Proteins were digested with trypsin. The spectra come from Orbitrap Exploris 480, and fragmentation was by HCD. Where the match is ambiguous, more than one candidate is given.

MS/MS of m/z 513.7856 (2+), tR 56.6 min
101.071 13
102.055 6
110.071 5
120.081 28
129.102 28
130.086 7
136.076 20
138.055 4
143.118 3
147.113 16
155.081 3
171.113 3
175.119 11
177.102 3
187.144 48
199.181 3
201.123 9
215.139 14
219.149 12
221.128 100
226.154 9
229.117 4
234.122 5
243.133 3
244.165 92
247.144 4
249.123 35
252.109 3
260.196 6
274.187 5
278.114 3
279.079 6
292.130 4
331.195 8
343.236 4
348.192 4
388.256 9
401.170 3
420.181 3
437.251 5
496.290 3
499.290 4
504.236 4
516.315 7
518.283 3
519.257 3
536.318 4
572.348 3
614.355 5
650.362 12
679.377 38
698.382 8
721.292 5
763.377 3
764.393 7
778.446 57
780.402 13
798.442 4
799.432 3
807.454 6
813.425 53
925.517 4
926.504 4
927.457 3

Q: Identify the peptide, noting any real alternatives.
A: TFVYQGALK
Assignment confidence: 0.99
Also possible: none close

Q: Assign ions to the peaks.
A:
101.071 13 immonium Q
102.055 6 ?
110.071 5 ?
120.081 28 immonium F
129.102 28 y1-H2O
130.086 7 y1-NH3
136.076 20 immonium Y
138.055 4 ?
143.118 3 ?
147.113 16 y1
155.081 3 ?
171.113 3 ?
175.119 11 ?
177.102 3 ?
187.144 48 ?
199.181 3 ?
201.123 9 ?
215.139 14 ?
219.149 12 int. FV-CO
221.128 100 a2
226.154 9 ?
229.117 4 ?
234.122 5 ?
243.133 3 ?
244.165 92 ?
247.144 4 int. FV
249.123 35 b2
252.109 3 ?
260.196 6 y2
274.187 5 ?
278.114 3 ?
279.079 6 ?
292.130 4 int. YQ
331.195 8 ?
343.236 4 ?
348.192 4 b3
388.256 9 y4
401.170 3 ?
420.181 3 ?
437.251 5 ?
496.290 3 ?
499.290 4 y5-NH3
504.236 4 ?
516.315 7 y5
518.283 3 ?
519.257 3 ?
536.318 4 ?
572.348 3 ?
614.355 5 ?
650.362 12 ?
679.377 38 y6
698.382 8 ?
721.292 5 ?
763.377 3 ?
764.393 7 ?
778.446 57 y7
780.402 13 ?
798.442 4 ?
799.432 3 ?
807.454 6 ?
813.425 53 ?
925.517 4 y8
926.504 4 ?
927.457 3 ?

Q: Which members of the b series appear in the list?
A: b2 and b3.